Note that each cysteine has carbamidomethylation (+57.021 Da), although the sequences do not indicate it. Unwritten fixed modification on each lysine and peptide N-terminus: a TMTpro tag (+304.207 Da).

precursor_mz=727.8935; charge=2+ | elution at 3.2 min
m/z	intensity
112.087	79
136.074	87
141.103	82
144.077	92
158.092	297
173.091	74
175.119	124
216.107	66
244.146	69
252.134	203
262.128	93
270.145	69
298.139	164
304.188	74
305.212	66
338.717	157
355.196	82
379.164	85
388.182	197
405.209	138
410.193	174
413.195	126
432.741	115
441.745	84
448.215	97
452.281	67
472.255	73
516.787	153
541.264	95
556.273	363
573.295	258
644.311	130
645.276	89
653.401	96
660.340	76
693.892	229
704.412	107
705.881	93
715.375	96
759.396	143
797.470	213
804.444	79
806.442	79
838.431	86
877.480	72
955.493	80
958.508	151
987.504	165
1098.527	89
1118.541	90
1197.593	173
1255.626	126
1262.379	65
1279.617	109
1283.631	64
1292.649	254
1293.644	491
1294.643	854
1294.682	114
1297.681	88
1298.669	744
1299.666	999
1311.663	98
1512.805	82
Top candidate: YVEVSPATER
ID confidence: 99%
PTMs: only the fixed ones
Precursor mass error: -0.9 ppm
Bond coverage: 6 of 9
Residues the ladder does not order: V2-E3, P6-A7, T8-E9
Peak labels:
mz,ion
556.273,y5-NH3
158.092,y1-NH3
573.295,y5
388.182,y3-NH3
987.504,y9
759.396,y7
405.209,y3
175.119,y1
136.074,immonium Y
112.087,immonium R-NH3
660.340,y6
305.212,intact tag

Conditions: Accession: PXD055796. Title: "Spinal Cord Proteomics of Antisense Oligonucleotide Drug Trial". The sample originates from Homo sapiens. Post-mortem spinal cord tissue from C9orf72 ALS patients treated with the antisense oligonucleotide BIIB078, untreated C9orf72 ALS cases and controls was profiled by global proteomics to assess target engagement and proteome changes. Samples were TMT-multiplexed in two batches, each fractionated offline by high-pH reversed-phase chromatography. Peptides were produced with trypsin as the protease. MS2 spectra: HCD, acquired on Orbitrap Astral.